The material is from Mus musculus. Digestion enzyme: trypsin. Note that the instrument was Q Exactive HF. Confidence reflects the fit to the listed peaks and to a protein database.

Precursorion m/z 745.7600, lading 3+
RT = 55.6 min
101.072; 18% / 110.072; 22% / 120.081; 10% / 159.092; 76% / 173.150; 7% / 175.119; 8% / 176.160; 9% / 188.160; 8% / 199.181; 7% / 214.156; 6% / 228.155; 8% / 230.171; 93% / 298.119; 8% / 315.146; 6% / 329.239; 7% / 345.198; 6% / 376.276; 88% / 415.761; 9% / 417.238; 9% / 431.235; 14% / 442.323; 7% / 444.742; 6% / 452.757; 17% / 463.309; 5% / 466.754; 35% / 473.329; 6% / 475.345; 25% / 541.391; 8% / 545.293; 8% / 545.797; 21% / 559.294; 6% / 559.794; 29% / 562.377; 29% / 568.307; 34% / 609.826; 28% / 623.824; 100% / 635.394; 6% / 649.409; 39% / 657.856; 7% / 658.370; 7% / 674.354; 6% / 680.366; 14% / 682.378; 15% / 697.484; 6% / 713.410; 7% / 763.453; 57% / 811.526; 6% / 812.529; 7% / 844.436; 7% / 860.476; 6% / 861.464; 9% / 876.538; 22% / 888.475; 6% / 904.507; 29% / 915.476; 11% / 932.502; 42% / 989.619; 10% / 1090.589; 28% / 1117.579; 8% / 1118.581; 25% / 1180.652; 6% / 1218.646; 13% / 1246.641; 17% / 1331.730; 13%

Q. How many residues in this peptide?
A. 16 residues long.

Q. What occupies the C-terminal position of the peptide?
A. The residue is lysine (K).

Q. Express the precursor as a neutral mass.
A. 2234.258 Da, obtained as 3 × (m/z − 1.00728).

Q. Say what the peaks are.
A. 376.276 y1 +K[TMT6plex]; 475.345 y2 +V; 562.377 y3 +S; 649.409 y4 +S; 763.453 y5 +N; 876.538 y6 +I; 989.619 y7 +L; 861.464 b6; 431.235 b6²⁺; 932.502 b7 +A; 466.754 b7²⁺; 1118.581 b8 +W; 559.794 b8²⁺; 1246.641 b9 +Q; 623.824 b9²⁺; 680.366 b10²⁺ +L; 844.436 b6-NH3; 915.476 b7-NH3; 904.507 a7; 1090.589 a8; 1218.646 a9; 315.146 internal WQ; 101.072 imm(Q); 159.092 imm(W); 230.171 whole tag

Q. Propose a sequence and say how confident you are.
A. [TMT6plex]-RESGTTAWQLINSSVK[TMT6plex] (very high, 99%)

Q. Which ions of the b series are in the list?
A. b6, b7, b8, b9 and b10.

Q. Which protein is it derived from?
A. Titin (Ttn, A2ASS6), residues 30570 to 30585.